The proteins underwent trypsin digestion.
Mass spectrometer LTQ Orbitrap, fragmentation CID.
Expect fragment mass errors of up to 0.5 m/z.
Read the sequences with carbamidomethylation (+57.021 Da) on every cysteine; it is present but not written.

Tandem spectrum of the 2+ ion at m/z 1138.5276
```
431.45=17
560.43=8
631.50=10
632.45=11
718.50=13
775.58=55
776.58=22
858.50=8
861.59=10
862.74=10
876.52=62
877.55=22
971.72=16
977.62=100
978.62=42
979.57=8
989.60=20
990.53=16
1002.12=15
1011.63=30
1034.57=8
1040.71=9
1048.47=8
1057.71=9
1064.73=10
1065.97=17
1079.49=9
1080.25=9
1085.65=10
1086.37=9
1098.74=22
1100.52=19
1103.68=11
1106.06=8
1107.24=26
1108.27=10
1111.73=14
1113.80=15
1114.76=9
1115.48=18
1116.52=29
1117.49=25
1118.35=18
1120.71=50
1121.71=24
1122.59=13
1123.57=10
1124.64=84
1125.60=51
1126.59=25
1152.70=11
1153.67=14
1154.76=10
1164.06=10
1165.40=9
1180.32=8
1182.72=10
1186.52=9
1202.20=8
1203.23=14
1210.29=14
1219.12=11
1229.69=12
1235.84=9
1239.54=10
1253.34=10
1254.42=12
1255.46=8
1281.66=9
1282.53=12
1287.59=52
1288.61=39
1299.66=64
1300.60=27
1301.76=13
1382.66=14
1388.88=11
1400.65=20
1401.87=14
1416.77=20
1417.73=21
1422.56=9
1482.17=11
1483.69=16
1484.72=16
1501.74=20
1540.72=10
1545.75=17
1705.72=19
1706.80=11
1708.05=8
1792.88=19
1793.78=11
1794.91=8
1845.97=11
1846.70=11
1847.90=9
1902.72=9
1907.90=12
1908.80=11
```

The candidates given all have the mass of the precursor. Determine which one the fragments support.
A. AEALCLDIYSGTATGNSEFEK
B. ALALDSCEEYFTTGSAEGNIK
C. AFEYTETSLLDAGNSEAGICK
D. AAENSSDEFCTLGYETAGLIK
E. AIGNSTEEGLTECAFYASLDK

B, that is, ALALDSCEEYFTTGSAEGNIK. How many b and y ions does each candidate match? 0 for A, 21 for B, 1 for C, 8 for D and 3 for E.

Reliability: confident
Fragment ions: y4 431.45, y5 560.43, y6 631.50, y7 718.50, y8 775.58, y8 isotope 776.58, y9-H2O 858.50, y9 876.52, y9 isotope 877.55, y10 977.62, y10 isotope 978.62, b9 989.60, b9 isotope 990.53, y11 1124.64, y11 isotope 1125.60, b10 1152.70, b11-H2O 1281.66, y12 1287.59, y12 isotope 1288.61, b11 1299.66, b11 isotope 1300.60, b12-H2O 1382.66, b12 1400.65, y13 1416.77, y13 isotope 1417.73, b13-H2O 1483.69, b13-H2O isotope 1484.72, b13 1501.74, b14-H2O 1540.72, y14 1545.75, y15 1705.72, y15 isotope 1706.80, y16 1792.88, y16 isotope 1793.78, b17 1845.97, y17 1907.90, y17 isotope 1908.80